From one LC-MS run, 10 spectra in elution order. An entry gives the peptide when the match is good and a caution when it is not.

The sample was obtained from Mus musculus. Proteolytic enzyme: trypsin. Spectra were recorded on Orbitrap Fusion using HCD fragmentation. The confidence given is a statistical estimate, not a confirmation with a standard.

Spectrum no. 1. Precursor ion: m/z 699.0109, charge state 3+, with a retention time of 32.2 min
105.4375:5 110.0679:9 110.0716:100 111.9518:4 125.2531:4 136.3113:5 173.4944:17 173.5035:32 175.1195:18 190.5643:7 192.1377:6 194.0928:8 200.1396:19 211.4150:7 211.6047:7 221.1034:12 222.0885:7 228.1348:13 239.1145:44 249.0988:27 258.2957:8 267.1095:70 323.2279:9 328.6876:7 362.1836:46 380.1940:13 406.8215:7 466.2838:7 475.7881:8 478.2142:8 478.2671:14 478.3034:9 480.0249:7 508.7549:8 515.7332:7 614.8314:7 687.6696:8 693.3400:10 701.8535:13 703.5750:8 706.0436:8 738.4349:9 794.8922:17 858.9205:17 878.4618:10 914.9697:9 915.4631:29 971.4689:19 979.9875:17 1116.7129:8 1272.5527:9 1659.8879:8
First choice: HELQANC[Carbamidomethyl]YEEVK[TMTpro]DR (confidence 60%)
Ion assignments: 110.07 is immonium H, 267.11 is b2, 362.18 is b3-18, 239.11 is a2, 249.10 is b2-18, 175.12 is y1, 380.19 is b3, 701.85 is y8(2+), 693.34 is b6, 914.97 is y12(2+), 475.79 is y5(2+)

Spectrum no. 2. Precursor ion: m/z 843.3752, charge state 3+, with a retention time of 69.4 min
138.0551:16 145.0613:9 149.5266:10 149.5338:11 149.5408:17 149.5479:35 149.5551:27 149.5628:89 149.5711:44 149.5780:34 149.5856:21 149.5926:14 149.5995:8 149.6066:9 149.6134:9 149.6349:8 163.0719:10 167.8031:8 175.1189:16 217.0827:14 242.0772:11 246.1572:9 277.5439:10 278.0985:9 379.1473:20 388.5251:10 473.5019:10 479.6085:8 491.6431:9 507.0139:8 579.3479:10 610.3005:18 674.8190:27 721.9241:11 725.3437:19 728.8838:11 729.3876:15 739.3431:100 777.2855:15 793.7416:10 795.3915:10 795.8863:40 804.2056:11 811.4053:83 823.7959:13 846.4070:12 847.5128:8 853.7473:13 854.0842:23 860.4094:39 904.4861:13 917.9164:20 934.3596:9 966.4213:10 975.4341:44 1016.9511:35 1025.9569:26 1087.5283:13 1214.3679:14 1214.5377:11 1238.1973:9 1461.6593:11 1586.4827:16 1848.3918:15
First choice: [TMTpro]-RSGPSDEGEEEIEDDTVTN[Deamidated]GS (confidence 90%)
Protein match: U2 small nuclear ribonucleoprotein A' (Snrpa1, P57784)
Order taken from the database: R1-D6, E7-E9, G20-S21
Ion assignments: 739.34 is b11(2+), 975.43 is b15(2+), 795.89 is b12(2+), 860.41 is b13(2+), 1016.95 is b16-18(2+), 674.82 is b10(2+), 1025.96 is b16(2+), 917.92 is b14(2+), 379.15 is y4, 610.30 is b9(2+), 904.49 is b6, 163.07 is y2, 966.42 is b15-18(2+), 278.10 is y3, 145.06 is y2-18

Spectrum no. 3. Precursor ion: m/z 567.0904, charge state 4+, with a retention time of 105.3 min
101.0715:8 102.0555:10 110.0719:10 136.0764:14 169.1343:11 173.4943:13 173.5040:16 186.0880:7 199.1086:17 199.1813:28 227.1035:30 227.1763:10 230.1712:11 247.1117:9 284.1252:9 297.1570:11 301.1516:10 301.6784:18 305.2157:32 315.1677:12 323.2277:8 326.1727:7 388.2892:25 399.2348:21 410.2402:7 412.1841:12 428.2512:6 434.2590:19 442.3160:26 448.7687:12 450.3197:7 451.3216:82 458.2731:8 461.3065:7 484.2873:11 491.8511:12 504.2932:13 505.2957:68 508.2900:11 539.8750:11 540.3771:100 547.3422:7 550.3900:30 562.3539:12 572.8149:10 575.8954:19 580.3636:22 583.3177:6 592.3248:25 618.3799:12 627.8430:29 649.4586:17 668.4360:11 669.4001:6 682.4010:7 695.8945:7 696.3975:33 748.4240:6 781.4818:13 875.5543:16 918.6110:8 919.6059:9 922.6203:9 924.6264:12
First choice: LINSLYPEGQAPVK[TMTpro]K[TMTpro] (confidence 99%)
Protein match: Transgelin-2 (Tagln2, Q9WVA4)
Order taken from the database: N3-S4, L5-Y6, P7-E8, G9-Q10
Ion assignments: 540.38 is y4(2+), 451.32 is y1, 305.22 is whole tag, 199.18 is a2, 442.32 is y2(2+), 575.90 is y5(2+), 136.08 is immonium Y, 781.48 is y9(2+), 491.85 is y3(2+), 412.18 is PEGQ internal, 315.17 is INS internal, 297.16 is QAP internal, 668.44 is y7(2+), 102.06 is immonium E, 227.18 is b2, 284.13 is PEG internal, 101.07 is immonium Q, 410.24 is b4-18, 428.25 is b4

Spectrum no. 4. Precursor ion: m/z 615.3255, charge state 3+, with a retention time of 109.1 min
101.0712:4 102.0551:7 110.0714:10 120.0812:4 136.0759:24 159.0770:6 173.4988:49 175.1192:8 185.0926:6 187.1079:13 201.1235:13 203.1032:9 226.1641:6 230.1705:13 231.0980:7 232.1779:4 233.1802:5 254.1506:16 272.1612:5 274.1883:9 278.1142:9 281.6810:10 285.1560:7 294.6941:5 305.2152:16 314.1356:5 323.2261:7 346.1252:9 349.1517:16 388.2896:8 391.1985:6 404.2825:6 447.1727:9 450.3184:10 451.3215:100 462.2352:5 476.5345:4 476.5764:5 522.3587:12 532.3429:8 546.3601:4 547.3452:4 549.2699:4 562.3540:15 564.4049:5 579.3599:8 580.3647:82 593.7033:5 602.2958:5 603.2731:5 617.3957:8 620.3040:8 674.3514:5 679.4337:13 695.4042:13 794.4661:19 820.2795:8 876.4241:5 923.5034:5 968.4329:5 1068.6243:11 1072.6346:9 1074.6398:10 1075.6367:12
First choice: ASLYNAVTTEDVEK[TMTpro] (confidence 99%)
Protein match: Phosphoserine aminotransferase (Psat1, Q99K85)
Order taken from the database: A1-S2, Y4-N5, V7-T9
Ion assignments: 451.32 is y1, 580.36 is y2, 136.08 is immonium Y, 794.47 is y4, 349.15 is YNA internal, 305.22 is whole tag, 254.15 is b3-18, 562.35 is y2-18, 679.43 is y3, 201.12 is SL internal, 281.68 is y2-18(2+), 447.17 is TTED internal, 278.11 is YN internal, 346.13 is TED internal, 203.10 is TT internal, 620.30 is b6, 231.10 is TE internal, 102.06 is immonium E, 285.16 is NAV internal, 226.16 is y1(2+), 185.09 is TT-18 internal, 391.20 is LYN internal, 159.08 is b2, 603.27 is b6-17, 462.24 is LYNA internal, 923.50 is y5, 272.16 is b3, 602.30 is b6-18, 549.27 is b5

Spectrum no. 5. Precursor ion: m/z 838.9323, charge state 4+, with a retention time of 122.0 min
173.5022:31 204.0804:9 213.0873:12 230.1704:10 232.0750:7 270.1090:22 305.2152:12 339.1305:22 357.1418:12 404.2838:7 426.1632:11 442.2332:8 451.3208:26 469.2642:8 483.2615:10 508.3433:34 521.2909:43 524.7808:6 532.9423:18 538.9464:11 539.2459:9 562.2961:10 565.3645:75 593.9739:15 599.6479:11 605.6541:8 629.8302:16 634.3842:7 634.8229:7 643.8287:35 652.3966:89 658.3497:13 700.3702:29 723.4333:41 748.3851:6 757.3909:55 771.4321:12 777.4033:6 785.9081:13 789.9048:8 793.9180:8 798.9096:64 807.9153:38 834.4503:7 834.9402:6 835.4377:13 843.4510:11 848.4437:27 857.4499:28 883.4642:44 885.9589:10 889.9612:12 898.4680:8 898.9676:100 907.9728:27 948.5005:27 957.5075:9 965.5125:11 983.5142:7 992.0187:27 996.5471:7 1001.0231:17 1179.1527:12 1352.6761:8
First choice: [TMTpro]-TN[Deamidated]HIGHTGYLNTVTVSPDGSLC[Carbamidomethyl]ASGGK[TMTpro] (confidence 98%)
Protein match: Small ribosomal subunit protein RACK1 (Rack1, P68040)
Order taken from the database: T1-N2, G5-H6, T7-G8, P17-S20
Ion assignments: 898.97 is b14-18(2+), 652.40 is y4, 565.36 is y3, 798.91 is b12-18(2+), 757.39 is b11(2+), 883.46 is y6, 521.29 is b2, 723.43 is y5, 807.92 is b12(2+), 643.83 is b9(2+), 508.34 is y2, 700.37 is b10(2+), 857.45 is b13(2+), 907.97 is b14(2+), 848.44 is b13-18(2+), 992.02 is b16-18(2+), 451.32 is y1, 270.11 is PDG internal, 1001.02 is b16(2+), 658.35 is b3, 771.43 is b4, 357.14 is SPDG internal, 213.09 is PD internal, 305.22 is whole tag, 538.95 is b12(3+), 965.51 is b6, 562.30 is b8(2+), 483.26 is b6(2+), 204.08 is C[Carbamidomethyl]A-28 internal, 957.51 is b15(2+), 442.23 is y6(2+), 1352.68 is y11, 605.65 is b14(3+), 996.55 is y7, 232.08 is C[Carbamidomethyl]A internal, 634.38 is y4-18, 634.82 is b9-18(2+), 524.78 is b7-18(2+), 748.39 is b11-18(2+)

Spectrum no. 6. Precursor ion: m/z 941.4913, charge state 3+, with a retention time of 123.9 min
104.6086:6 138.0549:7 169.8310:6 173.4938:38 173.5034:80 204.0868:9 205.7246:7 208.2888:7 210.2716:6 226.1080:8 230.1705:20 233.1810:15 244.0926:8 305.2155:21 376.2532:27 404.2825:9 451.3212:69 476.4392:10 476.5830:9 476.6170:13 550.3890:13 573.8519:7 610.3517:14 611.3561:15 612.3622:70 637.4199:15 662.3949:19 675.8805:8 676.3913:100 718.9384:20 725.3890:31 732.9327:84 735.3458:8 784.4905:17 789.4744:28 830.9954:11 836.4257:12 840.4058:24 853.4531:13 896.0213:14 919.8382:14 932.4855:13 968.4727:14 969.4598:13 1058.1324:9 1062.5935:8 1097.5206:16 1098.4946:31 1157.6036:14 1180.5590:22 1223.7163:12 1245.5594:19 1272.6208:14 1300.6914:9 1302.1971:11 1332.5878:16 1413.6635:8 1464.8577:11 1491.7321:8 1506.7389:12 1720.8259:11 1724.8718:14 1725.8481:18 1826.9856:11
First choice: [TMTpro]-K[TMTpro]LEEDQIIM[Oxidation]EDQNC[Carbamidomethyl]K[TMTpro] selected as M+1 (confidence 80%)
Ion assignments: 676.39 is b6(2+), 732.93 is b7(2+), 612.36 is b5(2+), 451.32 is y1, 725.39 is y3, 789.47 is b8(2+), 1180.56 is y7-64, 305.22 is whole tag, 1097.52 is y6, 611.36 is y2, 919.84 is precursor-64(3+), 968.47 is y5, 853.45 is y4, 1223.72 is b5, 836.43 is y4-17, 1464.86 is b7

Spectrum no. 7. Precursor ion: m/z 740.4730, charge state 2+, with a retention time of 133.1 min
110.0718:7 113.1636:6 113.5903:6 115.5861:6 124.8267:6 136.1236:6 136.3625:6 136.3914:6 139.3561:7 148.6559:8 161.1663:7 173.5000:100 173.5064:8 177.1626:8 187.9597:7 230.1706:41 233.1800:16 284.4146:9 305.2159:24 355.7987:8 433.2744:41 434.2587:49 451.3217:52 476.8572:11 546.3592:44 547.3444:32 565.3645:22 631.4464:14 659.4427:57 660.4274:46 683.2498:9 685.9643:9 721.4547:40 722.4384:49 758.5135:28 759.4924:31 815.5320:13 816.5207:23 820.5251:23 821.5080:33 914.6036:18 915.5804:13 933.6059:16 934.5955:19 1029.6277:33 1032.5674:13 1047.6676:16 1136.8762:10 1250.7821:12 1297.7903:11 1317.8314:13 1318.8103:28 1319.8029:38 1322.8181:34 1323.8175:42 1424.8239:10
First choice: [TMTpro]-QLIVGVN[Deamidated]K[TMTpro] (confidence 30%) / [TMTpro]-Q[Deamidated]LIVGVNK[TMTpro] (confidence 5%)
Ion assignments for the first candidate: 659.44 is b3, 451.32 is y1, 722.44 is y4, 546.36 is b2, 433.27 is b1, 1029.63 is b7, 821.51 is y5, 758.51 is b4, 305.22 is whole tag, 934.60 is y6, 914.60 is b6, 1047.67 is y7, 631.45 is a3, 815.53 is b5

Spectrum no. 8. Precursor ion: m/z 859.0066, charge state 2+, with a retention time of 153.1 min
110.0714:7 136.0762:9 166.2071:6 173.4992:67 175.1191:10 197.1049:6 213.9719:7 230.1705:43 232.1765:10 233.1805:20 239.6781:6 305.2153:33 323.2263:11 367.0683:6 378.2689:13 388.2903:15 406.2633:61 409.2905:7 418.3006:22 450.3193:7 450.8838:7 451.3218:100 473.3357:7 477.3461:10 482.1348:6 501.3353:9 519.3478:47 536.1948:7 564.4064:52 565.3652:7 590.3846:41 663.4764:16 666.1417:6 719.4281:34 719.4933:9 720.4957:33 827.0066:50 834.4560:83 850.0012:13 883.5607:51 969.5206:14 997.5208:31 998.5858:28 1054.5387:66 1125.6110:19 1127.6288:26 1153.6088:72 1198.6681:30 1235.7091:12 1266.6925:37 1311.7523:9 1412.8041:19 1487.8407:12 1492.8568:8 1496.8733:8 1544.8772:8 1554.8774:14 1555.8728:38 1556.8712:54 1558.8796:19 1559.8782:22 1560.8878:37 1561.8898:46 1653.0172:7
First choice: [TMTpro]-TIAQ[Deamidated]DYGVLK[TMTpro] (confidence 99%)
Protein match: Peroxiredoxin-1 (Prdx1, P35700)
Order taken from the database: none
Ion assignments: 451.32 is y1, 834.46 is b5, 1153.61 is b8, 1054.54 is b7, 406.26 is b1, 564.41 is y2, 883.56 is y5, 519.35 is b2, 590.38 is b3, 1266.69 is b9, 719.43 is b4, 720.50 is y4, 305.22 is whole tag, 997.52 is b6, 1198.67 is y8, 998.59 is y6, 1127.63 is y7, 1125.61 is a8, 663.48 is y3, 969.52 is a6, 378.27 is a1, 850.00 is precursor-18(2+), 1311.75 is y9, 136.08 is immonium Y, 501.34 is b2-18

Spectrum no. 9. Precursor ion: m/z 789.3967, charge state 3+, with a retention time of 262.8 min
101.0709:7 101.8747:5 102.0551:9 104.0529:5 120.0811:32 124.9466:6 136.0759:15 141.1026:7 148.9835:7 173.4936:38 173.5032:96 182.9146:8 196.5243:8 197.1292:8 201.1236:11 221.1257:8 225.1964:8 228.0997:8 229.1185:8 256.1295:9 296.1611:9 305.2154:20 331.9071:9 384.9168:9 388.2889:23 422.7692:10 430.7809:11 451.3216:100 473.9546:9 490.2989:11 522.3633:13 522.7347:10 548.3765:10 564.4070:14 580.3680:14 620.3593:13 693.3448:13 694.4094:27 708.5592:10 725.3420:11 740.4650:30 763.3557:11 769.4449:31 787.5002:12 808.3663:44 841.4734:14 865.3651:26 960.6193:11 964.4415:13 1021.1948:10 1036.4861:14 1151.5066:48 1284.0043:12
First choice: [TMTpro]-DASDDLDDLNFFNQ[Deamidated]K[TMTpro] (confidence 98%)
Protein match: Eukaryotic translation initiation factor 2 subunit 2 (Eif2s2, Q99L45)
Order taken from the database: D1-D4, L6-D7, L9-F11
Ion assignments: 451.32 is y1, 1151.51 is b8, 808.37 is b5, 120.08 is immonium F, 694.41 is y3, 305.22 is whole tag, 580.37 is y2, 841.47 is y4, 1036.49 is b7, 693.34 is b4

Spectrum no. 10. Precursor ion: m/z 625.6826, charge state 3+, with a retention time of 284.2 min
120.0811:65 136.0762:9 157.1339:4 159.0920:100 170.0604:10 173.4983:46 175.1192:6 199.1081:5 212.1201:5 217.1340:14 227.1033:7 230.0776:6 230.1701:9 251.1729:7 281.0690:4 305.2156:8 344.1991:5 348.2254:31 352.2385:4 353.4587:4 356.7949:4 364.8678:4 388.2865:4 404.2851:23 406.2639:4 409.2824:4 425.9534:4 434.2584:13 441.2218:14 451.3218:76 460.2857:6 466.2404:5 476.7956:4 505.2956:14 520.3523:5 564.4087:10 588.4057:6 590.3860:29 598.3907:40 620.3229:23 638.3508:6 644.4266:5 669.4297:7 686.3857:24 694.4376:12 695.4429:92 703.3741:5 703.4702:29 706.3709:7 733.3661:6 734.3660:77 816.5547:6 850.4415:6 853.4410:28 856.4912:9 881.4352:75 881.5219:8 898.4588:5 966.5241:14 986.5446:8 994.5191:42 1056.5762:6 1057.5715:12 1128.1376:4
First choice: [TMTpro]-EAN[Deamidated]NFLWPFK[TMTpro] (confidence 98%)
Protein match: Large ribosomal subunit protein uL30 (Rpl7, P14148)
Order taken from the database: none
Ion assignments: 159.09 is immonium W, 695.44 is y3, 734.37 is b4, 451.32 is y1, 881.44 is b5, 120.08 is immonium F, 994.52 is b6, 598.39 is y2, 348.23 is y3(2+), 853.44 is a5, 620.32 is b3, 505.30 is b2, 966.52 is a6, 434.26 is b1, 305.22 is whole tag, 881.52 is y4, 706.37 is a4, 230.08 is N[Deamidated]N internal, 406.26 is a1